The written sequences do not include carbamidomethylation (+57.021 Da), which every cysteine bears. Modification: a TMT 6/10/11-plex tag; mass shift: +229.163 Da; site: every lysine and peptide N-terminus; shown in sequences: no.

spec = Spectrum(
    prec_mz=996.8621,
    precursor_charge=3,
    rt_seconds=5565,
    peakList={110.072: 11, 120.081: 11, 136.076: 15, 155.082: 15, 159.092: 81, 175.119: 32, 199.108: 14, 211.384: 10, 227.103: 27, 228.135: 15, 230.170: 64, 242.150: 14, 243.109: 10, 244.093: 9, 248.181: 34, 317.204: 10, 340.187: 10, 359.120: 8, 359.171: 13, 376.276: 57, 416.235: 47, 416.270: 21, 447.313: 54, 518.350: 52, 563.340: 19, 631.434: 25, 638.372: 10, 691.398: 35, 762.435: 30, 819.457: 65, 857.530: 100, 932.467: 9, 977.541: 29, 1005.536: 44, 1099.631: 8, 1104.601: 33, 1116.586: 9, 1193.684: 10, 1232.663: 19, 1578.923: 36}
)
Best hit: SVFQAGWVQLQDDWNQPELAAK
Chance of being right: 99%
Molecular formula: C131[13C]8H208N32[15N]2O39; Theoretical neutral mass: 2987.5547 Da; Precursor mass error: +3.3 ppm; Matched intensity: 77%; From protein: Isoleucine--tRNA ligase (ileS, Q5N1G1); Measured neutral mass: 2987.564 Da
Interpreted peaks: 376.276 [y1]; 447.313 [y2]; 518.350 [y3]; 631.434 [y4]; 857.530 [y6]; 1099.631 [y8]; 317.204 [b1]; 416.270 [b2]; 563.340 [b3]; 691.398 [b4]; 762.435 [b5]; 819.457 [b6]; 1005.536 [b7]; 1104.601 [b8]; 1232.663 [b9]; 977.541 [a7]; 199.108 [PE-CO internal]; 227.103 [PE internal]; 228.135 [VQ internal]; 242.150 [QL internal]; 243.109 [NQ internal]; 244.093 [QD internal]; 340.187 [PEL internal]; 359.120 [QDD internal]; 120.081 [imm. F]; 159.092 [imm. W]; 230.170 [cleaved tag]

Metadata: In terms of species, the sample is from Synechococcus elongatus PCC 7942 = FACHB-805. Experimental condition: strain: PCC 7942. Digestion was done with trypsin. The peptides were measured on Q Exactive HF.